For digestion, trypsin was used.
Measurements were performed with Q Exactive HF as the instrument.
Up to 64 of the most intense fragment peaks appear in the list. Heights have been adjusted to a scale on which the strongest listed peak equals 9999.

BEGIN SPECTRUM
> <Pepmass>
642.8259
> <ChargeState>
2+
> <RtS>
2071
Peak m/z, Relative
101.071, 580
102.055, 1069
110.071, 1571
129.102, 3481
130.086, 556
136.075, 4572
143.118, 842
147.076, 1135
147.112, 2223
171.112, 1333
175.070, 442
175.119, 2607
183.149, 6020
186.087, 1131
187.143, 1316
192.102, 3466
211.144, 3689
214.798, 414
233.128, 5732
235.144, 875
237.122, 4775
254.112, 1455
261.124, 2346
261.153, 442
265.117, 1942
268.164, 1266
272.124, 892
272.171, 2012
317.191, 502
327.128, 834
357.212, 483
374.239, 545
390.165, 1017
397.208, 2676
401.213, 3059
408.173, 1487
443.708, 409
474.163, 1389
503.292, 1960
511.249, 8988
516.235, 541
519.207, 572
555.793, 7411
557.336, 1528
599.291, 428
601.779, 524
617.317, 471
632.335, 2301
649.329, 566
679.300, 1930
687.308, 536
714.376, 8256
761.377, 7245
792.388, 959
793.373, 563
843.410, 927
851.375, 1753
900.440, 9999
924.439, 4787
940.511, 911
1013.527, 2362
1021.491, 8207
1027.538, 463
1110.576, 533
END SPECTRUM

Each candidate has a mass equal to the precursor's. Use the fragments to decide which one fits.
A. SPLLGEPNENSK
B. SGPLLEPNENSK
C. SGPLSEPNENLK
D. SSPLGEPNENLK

Pick D, SSPLGEPNENLK.

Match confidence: firm, 99%
Interpreted peaks:
Imm-E	102.055
y1-H2O	129.102
y1-NH3	130.086
a2	147.076
y1	147.112
b2	175.070
b3-H2O	254.112
internal PLG	268.164
b3	272.124
y3-NH3	357.212
y3	374.239
internal PLGE	397.208
y10++	555.793
y5	617.317
y6	714.376
y7	843.410
y8	900.440
y9	1013.527
y10	1110.576
Probable second peptide in the scan: YTPYEESVAAR, charge 2, m/z 643.30; its peaks: y1 175.119, b2 265.117, y3 317.191, y5 503.292, y6 632.335, y7 761.377, y8 924.439, y9 1021.491